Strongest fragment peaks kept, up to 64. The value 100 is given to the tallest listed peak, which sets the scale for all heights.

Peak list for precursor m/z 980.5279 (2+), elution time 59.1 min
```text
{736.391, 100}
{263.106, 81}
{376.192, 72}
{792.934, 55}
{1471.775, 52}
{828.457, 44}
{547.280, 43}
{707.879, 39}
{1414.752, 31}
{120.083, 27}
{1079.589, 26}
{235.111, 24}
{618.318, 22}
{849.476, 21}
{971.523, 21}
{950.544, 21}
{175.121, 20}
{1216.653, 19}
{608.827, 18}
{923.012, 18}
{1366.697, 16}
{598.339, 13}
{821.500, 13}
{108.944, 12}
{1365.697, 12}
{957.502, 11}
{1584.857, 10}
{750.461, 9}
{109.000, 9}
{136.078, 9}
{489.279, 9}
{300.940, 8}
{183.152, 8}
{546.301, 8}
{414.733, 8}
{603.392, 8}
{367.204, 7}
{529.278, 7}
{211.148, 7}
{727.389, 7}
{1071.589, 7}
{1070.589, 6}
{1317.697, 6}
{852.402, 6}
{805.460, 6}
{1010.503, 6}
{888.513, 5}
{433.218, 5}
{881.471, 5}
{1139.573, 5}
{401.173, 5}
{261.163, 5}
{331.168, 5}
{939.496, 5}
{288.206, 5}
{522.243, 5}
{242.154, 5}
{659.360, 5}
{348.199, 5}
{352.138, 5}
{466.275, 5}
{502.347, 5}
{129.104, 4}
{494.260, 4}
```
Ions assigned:
- 175.12: y1+ +R
- 288.21: y2+ +I
- 502.35: y4+ +TL
- 603.39: y5+ +T
- 750.46: y6+ +F
- 821.50: y7+ +A
- 950.54: y8+ +E
- 1079.59: y9+ +E
- 1216.65: y10+ +H
- 608.83: y10++
- 1317.70: y11+ +T
- 1414.75: y12+ +P
- 707.88: y12++
- 1471.78: y13+ +G
- 736.39: y13++
- 1584.86: y14+ +L
- 792.93: y14++
- 849.48: y15++ +L
- 923.01: y16++ +F
- 263.11: b2+ +DF
- 376.19: b3+ +L
- 489.28: b4+ +L
- 546.30: b5+ +G
- 881.47: b8+ +PTH
- 1010.50: b9+ +E
- 727.39: y13-H2O++
- 235.11: a2+
- 348.20: a3+
- 971.52: precursor-H2O++
- 261.16: int FL
- 120.08: imm. F
Matches:
  DFLLGPTHEEAFTTLIR, probability 99%
Chemical formula: C90H138N22O27; Theoretical neutral mass: 1959.0102 Da; Explained intensity: 70%; Bonds covered: 15 of 16; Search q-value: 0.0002; Neutral mass: 1959.041 Da; Order taken from the database: T14-L15
Probably co-isolated: DFIQANYTEYTGDDSFLEPIAPSTDK/3 at m/z 979.80, with y5+ 547.28, y6+ 618.32, y8+ 828.46, b7+ 852.40, y9+ 957.50, y10+ 1070.59

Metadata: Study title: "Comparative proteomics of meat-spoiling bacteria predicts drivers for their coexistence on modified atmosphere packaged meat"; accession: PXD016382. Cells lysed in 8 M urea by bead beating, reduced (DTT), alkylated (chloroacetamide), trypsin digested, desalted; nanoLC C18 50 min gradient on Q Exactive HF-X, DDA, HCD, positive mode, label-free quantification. The sample: material: bacterial cells; medium: meat simulation medium; time: exponential growth phase. Proteolytic enzyme: trypsin. Instrument and fragmentation method: Q Exactive HF-X, HCD.